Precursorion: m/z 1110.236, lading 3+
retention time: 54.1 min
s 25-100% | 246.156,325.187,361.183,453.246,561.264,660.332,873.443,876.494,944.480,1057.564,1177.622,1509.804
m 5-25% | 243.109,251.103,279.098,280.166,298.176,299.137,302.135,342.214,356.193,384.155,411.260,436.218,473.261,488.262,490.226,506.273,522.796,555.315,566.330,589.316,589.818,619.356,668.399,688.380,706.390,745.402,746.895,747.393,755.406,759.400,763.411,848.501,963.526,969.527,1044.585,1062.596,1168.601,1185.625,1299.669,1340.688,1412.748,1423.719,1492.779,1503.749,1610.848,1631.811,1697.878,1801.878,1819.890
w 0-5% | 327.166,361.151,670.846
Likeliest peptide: AHPSLLSGISVDYYGASTPLNQIANVVAEDAR (99%)
Calculated mass: 3327.6735 Da; Share of listed intensity explained: 95%; Bonds covered: 25 of 31; Neutral mass: 3327.686 Da; Order not fixed by the main ion series: A1-L5, G15-A16, A31-R32
Identified fragments: 246.156: y2, 361.183: y3, 490.226: y4, 561.264: y5, 660.332: y6, 759.400: y7, 873.443: y8, 944.480: y9, 1057.564: y10, 1185.625: y11, 1299.669: y12, 1412.748: y13, 1509.804: y14, 755.406: y14(2+), 1610.848: y15, 1697.878: y16, 506.273: b5, 619.356: b6, 706.390: b7, 763.411: b8, 876.494: b9, 963.526: b10, 1062.596: b11, 1177.622: b12, 589.316: b12(2+), 1340.688: b13, 670.846: b13(2+), 1503.749: b14, 1631.811: b16, 1819.890: b18, 1168.601: y11-17, 1492.779: y14-17, 746.895: y14-17(2+), 488.262: b5-18, 688.380: b7-18, 745.402: b8-18, 473.261: b10-18(2+), 1044.585: b11-18, 522.796: b11-18(2+), 1801.878: b18-18, 848.501: a9, 243.109: internal NQ, 251.103: internal DY-28, 279.098: internal DY, 280.166: internal PSL-18, 298.176: internal PSL, 302.135: internal SVD, 325.187: internal PLN, 356.193: internal LNQ, 384.155: internal YYG, 411.260: internal PSLL, 453.246: internal PLNQ, 555.315: internal PSLLSG, 566.330: internal PLNQI, 589.818: b12(2+) isotope, 747.393: y14-17(2+) isotope

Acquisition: The sample comes from Vibrio anguillarum. enzyme=trypsin. Run on Q Exactive, fragmented with HCD.